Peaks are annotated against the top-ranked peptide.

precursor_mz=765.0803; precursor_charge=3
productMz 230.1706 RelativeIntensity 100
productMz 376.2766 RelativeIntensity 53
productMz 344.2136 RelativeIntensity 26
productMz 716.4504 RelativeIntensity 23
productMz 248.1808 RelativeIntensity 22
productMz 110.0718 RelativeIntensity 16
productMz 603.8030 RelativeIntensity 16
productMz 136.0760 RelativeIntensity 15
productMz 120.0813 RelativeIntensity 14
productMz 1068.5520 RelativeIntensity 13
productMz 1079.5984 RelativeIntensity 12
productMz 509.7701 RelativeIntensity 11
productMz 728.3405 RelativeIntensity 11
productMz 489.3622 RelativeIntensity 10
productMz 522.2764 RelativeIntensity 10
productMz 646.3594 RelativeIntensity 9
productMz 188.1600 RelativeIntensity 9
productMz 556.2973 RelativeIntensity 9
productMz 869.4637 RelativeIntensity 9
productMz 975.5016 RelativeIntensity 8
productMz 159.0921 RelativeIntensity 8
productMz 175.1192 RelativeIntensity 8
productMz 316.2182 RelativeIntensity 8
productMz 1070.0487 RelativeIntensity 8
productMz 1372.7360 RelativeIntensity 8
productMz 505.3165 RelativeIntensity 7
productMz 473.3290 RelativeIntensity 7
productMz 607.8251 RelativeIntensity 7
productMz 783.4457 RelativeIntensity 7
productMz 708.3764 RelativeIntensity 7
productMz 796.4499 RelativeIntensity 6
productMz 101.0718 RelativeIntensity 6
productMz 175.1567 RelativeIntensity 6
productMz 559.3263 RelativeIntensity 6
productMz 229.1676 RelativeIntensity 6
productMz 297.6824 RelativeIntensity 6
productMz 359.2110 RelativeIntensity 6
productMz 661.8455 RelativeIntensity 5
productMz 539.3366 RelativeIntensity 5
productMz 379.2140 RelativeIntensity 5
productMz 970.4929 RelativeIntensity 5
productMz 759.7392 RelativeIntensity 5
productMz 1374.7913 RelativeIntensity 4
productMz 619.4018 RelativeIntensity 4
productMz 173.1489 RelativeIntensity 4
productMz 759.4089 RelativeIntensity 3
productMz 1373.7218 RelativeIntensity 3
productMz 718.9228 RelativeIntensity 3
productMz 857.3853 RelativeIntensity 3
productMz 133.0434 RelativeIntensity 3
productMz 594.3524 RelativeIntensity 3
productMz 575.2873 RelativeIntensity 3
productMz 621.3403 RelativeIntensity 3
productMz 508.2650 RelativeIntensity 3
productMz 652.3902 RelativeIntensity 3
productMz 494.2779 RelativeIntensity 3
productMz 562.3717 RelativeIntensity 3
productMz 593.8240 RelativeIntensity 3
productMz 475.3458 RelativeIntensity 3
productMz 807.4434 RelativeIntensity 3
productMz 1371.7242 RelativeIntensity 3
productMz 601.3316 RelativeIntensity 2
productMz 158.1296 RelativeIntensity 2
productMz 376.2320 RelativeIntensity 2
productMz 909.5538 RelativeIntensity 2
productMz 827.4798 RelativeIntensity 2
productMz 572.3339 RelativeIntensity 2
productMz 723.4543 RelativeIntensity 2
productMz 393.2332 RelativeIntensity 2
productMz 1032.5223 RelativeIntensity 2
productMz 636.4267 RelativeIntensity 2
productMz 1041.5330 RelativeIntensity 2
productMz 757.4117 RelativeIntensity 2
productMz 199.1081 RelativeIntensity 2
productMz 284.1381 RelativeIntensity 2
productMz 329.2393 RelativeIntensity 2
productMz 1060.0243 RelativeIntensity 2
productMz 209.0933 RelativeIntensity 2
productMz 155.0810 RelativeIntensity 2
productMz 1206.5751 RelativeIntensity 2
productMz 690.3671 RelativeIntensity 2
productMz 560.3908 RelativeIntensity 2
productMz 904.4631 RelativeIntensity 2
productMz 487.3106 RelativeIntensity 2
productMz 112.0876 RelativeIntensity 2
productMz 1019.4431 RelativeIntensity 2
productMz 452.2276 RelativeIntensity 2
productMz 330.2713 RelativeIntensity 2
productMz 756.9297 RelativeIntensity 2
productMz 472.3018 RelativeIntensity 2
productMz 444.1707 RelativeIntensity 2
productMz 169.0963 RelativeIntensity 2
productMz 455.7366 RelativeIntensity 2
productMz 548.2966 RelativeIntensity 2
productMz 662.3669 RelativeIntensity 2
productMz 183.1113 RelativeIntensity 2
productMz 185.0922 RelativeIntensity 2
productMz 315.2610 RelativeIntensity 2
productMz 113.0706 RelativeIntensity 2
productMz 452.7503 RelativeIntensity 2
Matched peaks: y1 +K(tmt) 376.2766, y2 +I 489.3622, y3 +F 636.4267, y4 +C(cam) 796.4499, y6 +PW 1079.5984, y7++ +K(tmt) 718.9228, y8++ +E 783.4457, y10++ +GD 869.4637, y12++ +PD 975.5016, b1 +(tmt)-N 344.2136, b3 +PD 556.2973, b5 +GD 728.3405, b6 +E 857.3853, b7++ +K(tmt) 607.8251, y3-NH3 619.4018, a1 316.2182, p-NH3+++ 759.4089, internal PWC(cam) 444.1707, imm(F) 120.0813, imm(C(cam)) 133.0434, imm(W) 159.0921, intact tag 230.1706, p-NH3+++ 13C 759.7392
Candidate: (tmt)-NPDGDEK(tmt)PWC(cam)FIK(tmt) (prob. 0.99)
PTMs: a TMT 6/10/11-plex tag on the N-terminus, a TMT 6/10/11-plex tag on K7, carbamidomethylation on C10 and a TMT 6/10/11-plex tag on K13; Theoretical neutral mass: 2292.2181 Da; Mass error: +0.4 ppm; Intensity explained: 46%; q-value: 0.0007; Protein: Hyaluronan binding protein 2 (HABP2, A0ABI7W268); Position in protein: 246-258; Order not shown by the fragments: P2-D3, G4-D5, P8-W9

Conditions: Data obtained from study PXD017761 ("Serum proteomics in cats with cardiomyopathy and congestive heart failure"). Organism(s): Felis catus. Conditions of this sample: material: serum. Cleaved with trypsin. Acquisition was done on Q Exactive.